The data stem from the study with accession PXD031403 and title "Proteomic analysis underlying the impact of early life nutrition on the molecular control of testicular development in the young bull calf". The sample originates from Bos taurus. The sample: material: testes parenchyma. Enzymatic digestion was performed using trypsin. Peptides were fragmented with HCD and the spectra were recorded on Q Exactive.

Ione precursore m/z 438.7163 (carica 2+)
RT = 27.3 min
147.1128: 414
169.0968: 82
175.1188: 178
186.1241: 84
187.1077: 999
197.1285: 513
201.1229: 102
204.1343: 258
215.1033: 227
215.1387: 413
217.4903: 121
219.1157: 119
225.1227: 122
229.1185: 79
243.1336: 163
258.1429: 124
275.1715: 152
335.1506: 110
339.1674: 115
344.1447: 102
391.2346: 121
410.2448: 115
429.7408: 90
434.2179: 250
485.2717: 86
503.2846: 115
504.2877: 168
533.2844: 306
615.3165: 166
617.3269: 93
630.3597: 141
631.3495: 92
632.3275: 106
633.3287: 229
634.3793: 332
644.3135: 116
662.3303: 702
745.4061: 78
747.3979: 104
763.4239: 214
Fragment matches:
a2: 187.1077
y5: 662.3303
y4: 533.2844
y3: 434.2179
b2: 215.1033
y1: 175.1188
y5-H2O: 644.3135
y2: 335.1506
b3: 344.1447
ID: DVEVVC[Carbamidomethyl]R
Match confidence: 0.98
Chemical formula: C35H61N11O13S
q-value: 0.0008
Residues the ladder does not order: D1-V2